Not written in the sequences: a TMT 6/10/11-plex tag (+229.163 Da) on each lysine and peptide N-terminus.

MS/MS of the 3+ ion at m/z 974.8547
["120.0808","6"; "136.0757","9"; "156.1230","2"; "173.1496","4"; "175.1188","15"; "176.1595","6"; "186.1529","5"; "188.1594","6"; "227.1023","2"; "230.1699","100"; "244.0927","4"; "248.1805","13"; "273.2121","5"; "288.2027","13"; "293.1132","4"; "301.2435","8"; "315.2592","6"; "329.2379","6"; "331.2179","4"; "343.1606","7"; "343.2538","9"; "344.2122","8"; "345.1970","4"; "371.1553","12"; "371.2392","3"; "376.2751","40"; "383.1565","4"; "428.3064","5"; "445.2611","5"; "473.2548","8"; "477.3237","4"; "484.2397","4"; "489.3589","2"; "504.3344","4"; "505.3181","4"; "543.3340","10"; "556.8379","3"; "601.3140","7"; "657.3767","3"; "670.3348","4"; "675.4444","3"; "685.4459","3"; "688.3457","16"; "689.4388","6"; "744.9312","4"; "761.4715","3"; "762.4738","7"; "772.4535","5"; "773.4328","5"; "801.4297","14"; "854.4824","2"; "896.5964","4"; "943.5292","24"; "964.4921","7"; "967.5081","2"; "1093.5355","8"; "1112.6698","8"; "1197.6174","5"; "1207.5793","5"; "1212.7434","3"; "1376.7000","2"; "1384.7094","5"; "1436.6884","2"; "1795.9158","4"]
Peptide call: NEQSIYENIDFEVSEYKK (confidence 90%)
Calculated monoisotopic mass: 2921.5267 Da
Matched intensity: 51%
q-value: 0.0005
Protein match: Carnosine dipeptidase 2, isoform A (Cndp2, Q8MT58)
Protein's organism: Drosophila melanogaster
Order taken from the database: I9-V13, S14-E15, Y16-K17
Peak assignments: 120.0808 is Imm-F, 136.0757 is Imm-Y, 230.1699 is tag ion, 343.1606 is int(NID), 344.2122 is b_1, 376.2751 is y_1, 445.2611 is a_2, 473.2548 is b_2, 556.8379 is y_5^2, 601.3140 is b_3, 670.3348 is b_4-18, 688.3457 is b_4, 773.4328 is a_5, 801.4297 is b_5, 896.5964 is y_3, 964.4921 is b_6, 1093.5355 is b_7, 1112.6698 is y_5, 1207.5793 is b_8

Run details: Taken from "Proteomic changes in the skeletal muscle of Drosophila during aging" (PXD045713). This one is from Drosophila melanogaster. Sample conditions: run type: fraction series; strain: w1118; material: thorax (skeletal muscle), male; mixed conditions: age 1 week and 8 weeks; fraction: 10. The proteins were cleaved with trypsin. The measurements used Orbitrap Fusion as the mass spectrometer and HCD for fragmentation.